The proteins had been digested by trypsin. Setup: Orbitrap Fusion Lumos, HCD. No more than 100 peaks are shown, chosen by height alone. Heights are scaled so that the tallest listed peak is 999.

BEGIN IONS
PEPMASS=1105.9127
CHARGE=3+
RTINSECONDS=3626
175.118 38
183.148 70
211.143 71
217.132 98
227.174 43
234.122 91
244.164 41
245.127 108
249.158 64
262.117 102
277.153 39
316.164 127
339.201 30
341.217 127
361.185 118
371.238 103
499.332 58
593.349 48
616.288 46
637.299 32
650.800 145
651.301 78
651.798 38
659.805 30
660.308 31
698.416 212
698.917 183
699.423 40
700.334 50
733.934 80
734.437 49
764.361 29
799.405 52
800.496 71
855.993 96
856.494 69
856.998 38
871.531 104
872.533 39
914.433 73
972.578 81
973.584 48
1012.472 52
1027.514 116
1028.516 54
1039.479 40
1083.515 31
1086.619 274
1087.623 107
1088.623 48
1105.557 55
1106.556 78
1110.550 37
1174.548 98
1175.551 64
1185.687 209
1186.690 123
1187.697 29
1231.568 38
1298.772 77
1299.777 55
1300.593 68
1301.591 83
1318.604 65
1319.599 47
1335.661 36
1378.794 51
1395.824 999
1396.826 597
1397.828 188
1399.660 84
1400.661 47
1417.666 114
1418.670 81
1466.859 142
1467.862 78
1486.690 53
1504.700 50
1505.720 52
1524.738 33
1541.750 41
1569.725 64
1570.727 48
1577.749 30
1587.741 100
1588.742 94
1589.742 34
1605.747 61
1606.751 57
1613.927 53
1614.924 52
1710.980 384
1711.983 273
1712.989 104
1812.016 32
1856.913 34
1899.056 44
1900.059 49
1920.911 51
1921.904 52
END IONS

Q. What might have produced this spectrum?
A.
* NFVLSHTDLM[+15.9949]GSVSTPFAPIVNTATSLKPVR - 99%

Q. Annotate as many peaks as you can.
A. y1 = 175.118; int. PI-CO = 183.148; int. PI = 211.143; int. PF-CO = 217.132; a2 = 234.122; int. PF = 245.127; b2 = 262.117; int. PFA = 316.164; b3 = 361.185; y3 = 371.238; y4 = 499.332; y11^2+ = 593.349; b11^2+ = 616.288; b12-H2O^2+ = 650.800; b12-H2O^2+ iso1 = 651.301; b12-H2O^2+ iso2 = 651.798; b12^2+ = 659.805; b12^2+ iso1 = 660.308; y13^2+ = 698.416; y13^2+ iso1 = 698.917; y13^2+ iso2 = 699.423; b13-H2O^2+ = 700.334; y14^2+ = 733.934; y14^2+ iso1 = 734.437; b7 = 799.405; y7 = 800.496; y16^2+ = 855.993; y16^2+ iso1 = 856.494; y16^2+ iso2 = 856.998; y8 = 871.531; y8 iso1 = 872.533; b8 = 914.433; y9 = 972.578; y9 iso1 = 973.584; b9 = 1027.514; b9 iso1 = 1028.516; y10 = 1086.619; y10 iso1 = 1087.623; y10 iso2 = 1088.623; b10-CH4SO = 1110.550; b10 = 1174.548; b10 iso1 = 1175.551; y11 = 1185.687; y11 iso1 = 1186.690; y11 iso2 = 1187.697; b11 = 1231.568; y12 = 1298.772; y12 iso1 = 1299.777; b12-H2O = 1300.593; b12-H2O iso1 = 1301.591; b12 = 1318.604; b12 iso1 = 1319.599; y13-NH3 = 1378.794; y13 = 1395.824; y13 iso1 = 1396.826; y13 iso2 = 1397.828; b13-H2O = 1399.660; b13-H2O iso1 = 1400.661; b13 = 1417.666; b13 iso1 = 1418.670; y14 = 1466.859; y14 iso1 = 1467.862; b14-H2O = 1486.690; b14 = 1504.700; b15-CH4SO = 1541.750; a15 = 1577.749; b15-H2O = 1587.741; b15-H2O iso1 = 1588.742; b15-H2O iso2 = 1589.742; b15 = 1605.747; b15 iso1 = 1606.751; y15 = 1613.927; y15 iso1 = 1614.924; y16 = 1710.980; y16 iso1 = 1711.983; y16 iso2 = 1712.989; y17 = 1812.016; b18-CH4SO = 1856.913; y18 = 1899.056; y18 iso1 = 1900.059; b18 = 1920.911; b18 iso1 = 1921.904

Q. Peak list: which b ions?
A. b2, b3, b7, b8, b9, b10, b11, b12, b13, b14, b15 and b18.

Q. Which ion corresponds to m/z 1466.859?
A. The ion at m/z 1466.859 is y14, corresponding to the last 14 residues (APIVNTATSLKPVR), charge 1+.

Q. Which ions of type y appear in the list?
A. y1, y3, y4, y7, y8, y9, y10, y11, y12, y13, y14, y15, y16, y17 and y18.